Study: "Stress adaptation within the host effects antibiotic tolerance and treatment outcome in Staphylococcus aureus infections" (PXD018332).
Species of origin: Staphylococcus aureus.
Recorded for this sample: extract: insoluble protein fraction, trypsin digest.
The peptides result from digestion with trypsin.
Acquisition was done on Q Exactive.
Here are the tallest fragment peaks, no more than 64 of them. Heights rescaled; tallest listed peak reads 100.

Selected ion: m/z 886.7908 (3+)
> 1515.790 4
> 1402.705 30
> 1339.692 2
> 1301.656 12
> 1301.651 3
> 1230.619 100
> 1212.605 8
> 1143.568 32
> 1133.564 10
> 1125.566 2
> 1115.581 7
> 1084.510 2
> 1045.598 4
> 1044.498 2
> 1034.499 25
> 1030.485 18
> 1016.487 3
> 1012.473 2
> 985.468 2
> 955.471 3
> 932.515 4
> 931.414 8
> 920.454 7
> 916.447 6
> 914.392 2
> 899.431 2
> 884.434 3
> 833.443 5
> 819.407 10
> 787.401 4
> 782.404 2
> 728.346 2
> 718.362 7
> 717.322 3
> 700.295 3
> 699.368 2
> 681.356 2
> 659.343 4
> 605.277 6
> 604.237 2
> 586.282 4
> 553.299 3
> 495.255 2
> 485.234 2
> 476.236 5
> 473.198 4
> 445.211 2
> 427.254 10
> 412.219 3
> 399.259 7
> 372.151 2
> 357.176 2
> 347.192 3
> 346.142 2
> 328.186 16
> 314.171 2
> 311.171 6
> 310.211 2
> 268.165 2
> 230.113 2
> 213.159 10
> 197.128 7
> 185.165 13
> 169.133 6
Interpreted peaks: 169.13 is int(PV-28), 185.17 is a2, 197.13 is int(PV), 213.16 is b2, 230.11 is int(TQ), 268.17 is int(APV), 311.17 is int(PVN), 314.17 is int(VDV), 328.19 is b3, 346.14 is int(DVM), 347.19 is y3, 357.18 is int(ENL), 372.15 is int(QEN), 399.26 is a4, 412.22 is int(PVNT), 427.25 is b4, 445.21 is int(VDVM), 473.20 is int(TQEN), 476.24 is y4, 485.23 is int(QENL), 605.28 is y5, 659.34 is b6, 718.36 is y6, 787.40 is b7, 819.41 is y7, 916.45 is b8, 920.45 is y8, 1012.47 is b9-18, 1016.49 is y9-18, 1030.49 is b9, 1034.50 is y9, 1115.58 is a10, 1125.57 is b10-18, 1133.56 is y10, 1143.57 is b10, 1212.61 is y11-18, 1230.62 is y11, 1301.66 is y12, 1339.69 is b12-18, 1402.71 is y13, 1515.79 is y14
Peptide call: IVDVMTQENLITAPVNTTLEEAEK (confidence 99%)
Theoretical neutral mass: 2657.3470 Da; Precursor mass error: +1.4 ppm; Matched intensity: 86%; Bond coverage: 19 of 23; Taxon: Staphylococcus aureus; Measured neutral mass: 2657.351 Da; Order taken from the database: I1-V2, M5-T6, A22-K24